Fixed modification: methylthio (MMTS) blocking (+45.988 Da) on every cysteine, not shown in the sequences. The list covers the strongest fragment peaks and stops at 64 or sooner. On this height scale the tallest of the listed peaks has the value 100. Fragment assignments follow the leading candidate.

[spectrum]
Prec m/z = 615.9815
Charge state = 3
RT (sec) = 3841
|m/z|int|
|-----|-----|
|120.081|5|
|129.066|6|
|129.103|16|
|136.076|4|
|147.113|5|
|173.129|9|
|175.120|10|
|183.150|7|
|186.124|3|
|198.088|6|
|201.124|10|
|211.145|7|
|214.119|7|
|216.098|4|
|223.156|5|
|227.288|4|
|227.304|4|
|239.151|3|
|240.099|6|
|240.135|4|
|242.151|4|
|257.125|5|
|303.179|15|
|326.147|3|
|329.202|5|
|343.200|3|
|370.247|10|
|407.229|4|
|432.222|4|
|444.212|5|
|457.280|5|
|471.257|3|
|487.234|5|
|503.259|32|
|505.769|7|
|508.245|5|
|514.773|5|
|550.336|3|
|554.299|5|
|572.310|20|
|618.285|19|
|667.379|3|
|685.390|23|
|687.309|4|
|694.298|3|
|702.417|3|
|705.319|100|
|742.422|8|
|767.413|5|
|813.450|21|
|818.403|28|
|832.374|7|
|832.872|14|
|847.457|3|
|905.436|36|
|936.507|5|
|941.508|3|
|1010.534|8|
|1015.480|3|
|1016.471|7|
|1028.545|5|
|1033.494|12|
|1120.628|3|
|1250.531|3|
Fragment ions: 175.120 is y1 +R, 303.179 is y2 +Q, 432.222 is y3 +E, 503.259 is y4 +A, 618.285 is y5 +D, 705.319 is y6 +S, 818.403 is y7 +I, 905.436 is y8 +S, 1033.494 is y9 +Q, 370.247 is b3 +KQI, 457.280 is b4 +S, 572.310 is b5 +N(+0.98), 685.390 is b6 +L, 343.200 is b6++, 813.450 is b7 +Q, 407.229 is b7++, 941.508 is b8 +Q, 471.257 is b8++, 1028.545 is b9 +S, 514.773 is b9++, 687.309 is y6-H2O, 444.212 is y8-H2O++, 1015.480 is y9-H2O, 1016.471 is y9-NH3, 508.245 is y9-H2O++, 239.151 is b2-H2O, 240.135 is b2-NH3, 554.299 is b5-H2O, 667.379 is b6-H2O, 1010.534 is b9-H2O, 505.769 is b9-H2O++, 173.129 is int IS-CO, 198.088 is int QS-H2O, 201.124 is int IS, 216.098 is int QS, 242.151 is int QI, 257.125 is int QQ
Best match: KQISN(+0.98)LQQSISDAEQR
Assignment confidence: high, 99%
Mods: deamidation on N5
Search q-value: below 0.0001
Measured neutral mass: 1844.923 Da

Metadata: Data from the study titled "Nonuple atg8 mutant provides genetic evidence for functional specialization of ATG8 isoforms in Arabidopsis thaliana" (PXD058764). Derived from Arabidopsis thaliana. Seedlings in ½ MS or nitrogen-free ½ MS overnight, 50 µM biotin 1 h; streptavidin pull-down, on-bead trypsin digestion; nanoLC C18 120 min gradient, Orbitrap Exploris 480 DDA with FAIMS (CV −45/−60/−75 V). Proteins were digested with trypsin. The peptide ions were fragmented by HCD; the mass spectrometer was Orbitrap Exploris 480.